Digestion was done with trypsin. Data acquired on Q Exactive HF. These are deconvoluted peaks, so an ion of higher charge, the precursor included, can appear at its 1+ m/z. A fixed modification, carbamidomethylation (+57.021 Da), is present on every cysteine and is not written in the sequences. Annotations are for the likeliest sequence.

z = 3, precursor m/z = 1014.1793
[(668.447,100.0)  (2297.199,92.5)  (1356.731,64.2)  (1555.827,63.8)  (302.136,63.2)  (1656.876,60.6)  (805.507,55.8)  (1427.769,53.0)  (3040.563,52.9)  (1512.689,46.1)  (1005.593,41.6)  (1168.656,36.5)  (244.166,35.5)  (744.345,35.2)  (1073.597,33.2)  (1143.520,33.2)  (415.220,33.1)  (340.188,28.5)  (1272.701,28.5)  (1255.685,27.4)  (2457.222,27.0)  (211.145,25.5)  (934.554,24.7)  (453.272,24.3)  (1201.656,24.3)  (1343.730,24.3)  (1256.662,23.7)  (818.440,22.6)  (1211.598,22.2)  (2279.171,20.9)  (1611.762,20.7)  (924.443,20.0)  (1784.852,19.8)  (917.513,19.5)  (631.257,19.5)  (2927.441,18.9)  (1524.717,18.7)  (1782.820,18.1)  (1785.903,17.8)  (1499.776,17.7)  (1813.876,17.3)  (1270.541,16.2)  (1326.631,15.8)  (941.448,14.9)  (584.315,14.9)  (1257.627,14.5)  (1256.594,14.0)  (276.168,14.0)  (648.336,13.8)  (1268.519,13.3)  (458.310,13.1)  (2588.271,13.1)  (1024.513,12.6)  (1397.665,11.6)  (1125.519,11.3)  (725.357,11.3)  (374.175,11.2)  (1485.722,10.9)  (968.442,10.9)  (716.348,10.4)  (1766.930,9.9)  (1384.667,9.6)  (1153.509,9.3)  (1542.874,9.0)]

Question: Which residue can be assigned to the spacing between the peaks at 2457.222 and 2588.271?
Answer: They sit 131.049 apart, and that matches methionine (M) (residue mass 131.040).

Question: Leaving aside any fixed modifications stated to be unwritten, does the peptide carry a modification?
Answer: No, nothing to report.

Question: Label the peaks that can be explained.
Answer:
y4	458.310
y6 +PI	668.447
y7 +H	805.507
y8 +E	934.554
y9 +A	1005.593
y10 +Y	1168.656
y11 +S	1255.685
y12 +T	1356.731
y13 +A	1427.769
y15 +GA	1555.827
y16 +T	1656.876
y22	2297.199
y23 +C	2457.222
y24 +M	2588.271
y27 +PLE	2927.441
b2 +IP	211.145
b4 +LE	453.272
b5 +M	584.315
b6 +C	744.345
b10	1143.520
b12 +LQ	1384.667
b13 +T	1485.722
y17-H2O	1766.930
y22-H2O	2279.171
b8-H2O	924.443
b10-H2O	1125.519
b14-H2O	1524.717
a6	716.348
int PLE	340.188
int LEM	374.175
int PLEMC	631.257

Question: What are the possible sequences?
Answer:
  IPLEMCPTSNLQTGAATSYAEHPIGLLR (98%)

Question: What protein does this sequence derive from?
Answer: Adenosine deaminase (add, A0ABY3YZL0), residues 278 to 305.

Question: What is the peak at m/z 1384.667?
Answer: What appears at m/z 1384.667 is b12, namely the first 12 residues (IPLEMCPTSNLQ), charge 1+.

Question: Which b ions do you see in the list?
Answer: b2, b4, b5, b6, b10, b12 and b13.